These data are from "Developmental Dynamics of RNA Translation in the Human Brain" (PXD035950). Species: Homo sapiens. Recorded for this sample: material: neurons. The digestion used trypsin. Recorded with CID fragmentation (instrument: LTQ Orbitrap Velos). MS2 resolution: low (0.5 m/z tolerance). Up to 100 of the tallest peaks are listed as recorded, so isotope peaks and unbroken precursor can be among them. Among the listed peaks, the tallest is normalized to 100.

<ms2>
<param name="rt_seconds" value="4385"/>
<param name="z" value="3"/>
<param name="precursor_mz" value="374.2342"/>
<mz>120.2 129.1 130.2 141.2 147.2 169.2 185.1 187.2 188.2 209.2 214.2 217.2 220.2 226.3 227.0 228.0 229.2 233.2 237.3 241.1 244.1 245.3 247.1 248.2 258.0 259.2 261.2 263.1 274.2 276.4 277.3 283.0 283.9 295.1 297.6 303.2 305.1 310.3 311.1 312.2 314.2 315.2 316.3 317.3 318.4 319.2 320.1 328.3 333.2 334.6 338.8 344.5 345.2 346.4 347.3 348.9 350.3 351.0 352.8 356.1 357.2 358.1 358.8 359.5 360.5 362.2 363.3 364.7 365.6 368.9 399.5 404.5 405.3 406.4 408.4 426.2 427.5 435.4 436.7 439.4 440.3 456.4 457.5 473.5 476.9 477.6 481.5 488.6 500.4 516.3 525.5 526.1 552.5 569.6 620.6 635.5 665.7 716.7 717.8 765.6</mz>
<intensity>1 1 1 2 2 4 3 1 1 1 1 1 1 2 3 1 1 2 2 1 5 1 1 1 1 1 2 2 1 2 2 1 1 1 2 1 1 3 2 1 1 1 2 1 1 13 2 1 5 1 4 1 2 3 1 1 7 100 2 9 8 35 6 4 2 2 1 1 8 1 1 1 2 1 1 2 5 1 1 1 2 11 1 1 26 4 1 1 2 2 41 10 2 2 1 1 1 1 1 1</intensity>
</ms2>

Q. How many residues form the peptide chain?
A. Residue count: 10.

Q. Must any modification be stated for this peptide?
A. Nope.

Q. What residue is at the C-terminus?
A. Lysine (K).

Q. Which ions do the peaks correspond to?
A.
  244.1 y2
  456.4 y4
  358.8 y6^2
  427.5 y7^2
  476.9 y8^2
  525.5 y9^2
  351.0 y9^3
  169.2 b2
  333.2 b6^2
  141.2 a2
  457.5 y4 iso1

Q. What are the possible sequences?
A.
1. APVHFLVIPK, very high, 99%

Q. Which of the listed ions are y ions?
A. y2, y4, y6, y7, y8 and y9.